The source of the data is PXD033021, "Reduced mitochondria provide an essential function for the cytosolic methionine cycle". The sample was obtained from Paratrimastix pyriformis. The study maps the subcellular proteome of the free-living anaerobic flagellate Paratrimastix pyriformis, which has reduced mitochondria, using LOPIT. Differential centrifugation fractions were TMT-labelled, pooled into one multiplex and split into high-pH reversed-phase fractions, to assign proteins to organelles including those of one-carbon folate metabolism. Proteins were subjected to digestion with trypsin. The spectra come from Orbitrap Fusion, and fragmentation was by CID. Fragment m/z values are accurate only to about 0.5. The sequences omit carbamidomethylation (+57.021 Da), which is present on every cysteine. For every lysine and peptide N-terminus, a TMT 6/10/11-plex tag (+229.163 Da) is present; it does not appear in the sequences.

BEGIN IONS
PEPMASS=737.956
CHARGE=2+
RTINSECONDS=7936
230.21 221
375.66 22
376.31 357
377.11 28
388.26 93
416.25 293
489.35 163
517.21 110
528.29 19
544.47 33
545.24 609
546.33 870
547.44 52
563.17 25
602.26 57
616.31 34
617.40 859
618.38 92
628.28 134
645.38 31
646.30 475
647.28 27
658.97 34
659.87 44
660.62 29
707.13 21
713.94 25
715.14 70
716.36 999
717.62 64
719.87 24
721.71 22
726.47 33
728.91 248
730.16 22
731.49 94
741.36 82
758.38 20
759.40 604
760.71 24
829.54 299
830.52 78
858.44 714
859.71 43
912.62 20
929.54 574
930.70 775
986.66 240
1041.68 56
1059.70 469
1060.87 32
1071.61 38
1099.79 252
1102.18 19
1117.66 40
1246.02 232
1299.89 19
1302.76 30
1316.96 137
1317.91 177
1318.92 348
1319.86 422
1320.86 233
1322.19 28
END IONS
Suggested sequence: WETIVAGLK 99%
Theoretical neutral mass: 1473.8961 Da
Cleavages seen: 8 of 8
Protein match: Methionine synthase (PAPYR_5128, A0ABQ8UIL1)
Measured neutral mass: 1473.897 Da
Explained peaks:
376.31 → y1+
388.26 → a1+
416.25 → b1+
489.35 → y2+
517.21 → a2+
545.24 → b2+
546.33 → y3+
547.44 → y3+ M+1
617.40 → y4+
628.28 → b3-H2O+
646.30 → b3+
647.28 → b3+ M+1
716.36 → y5+
728.91 → prec-H2O++
731.49 → a4+
741.36 → b4-H2O+
759.40 → b4+
829.54 → y6+
858.44 → b5+
912.62 → y7-H2O+
929.54 → b6+
930.70 → y7+
986.66 → b7+
1041.68 → y8-H2O+
1059.70 → y8+
1060.87 → y8+ M+1
1071.61 → a8+
1099.79 → b8+